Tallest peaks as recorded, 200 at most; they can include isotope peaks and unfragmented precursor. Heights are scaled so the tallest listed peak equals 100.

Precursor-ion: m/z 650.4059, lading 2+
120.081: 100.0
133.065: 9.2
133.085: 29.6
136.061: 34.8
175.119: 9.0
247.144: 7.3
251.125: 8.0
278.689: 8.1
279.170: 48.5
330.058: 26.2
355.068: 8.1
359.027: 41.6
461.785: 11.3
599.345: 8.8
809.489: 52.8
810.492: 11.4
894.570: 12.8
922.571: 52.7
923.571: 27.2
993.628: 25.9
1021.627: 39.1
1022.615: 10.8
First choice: LRESLPLIVFL
Assignment confidence: more likely than not
Close rivals: n/a
Observed mass: 1298.797 Da
Marked peaks: 279.170 -> y2 +FL; 599.345 -> b5; 809.489 -> b7 +PL; 922.571 -> b8 +I; 461.785 -> b8++; 1021.627 -> b9 +V; 894.570 -> a8; 247.144 -> VF internal; 120.081 -> immonium F; 810.492 -> b7 13C; 923.571 -> b8 13C

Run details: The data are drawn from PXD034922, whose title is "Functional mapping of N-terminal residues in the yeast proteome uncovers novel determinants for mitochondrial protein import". The sample analysed here came from Saccharomyces cerevisiae. Sample conditions: strain: BY4741; material: cells; genotype: ARD1-protein A tagged; treatment: bait Ard1p (NatA); extract: IgG affinity purification of translating ribosomes (sel-TRAP). Enzyme used for proteolysis: trypsin. How were the spectra acquired? On Q Exactive, using HCD.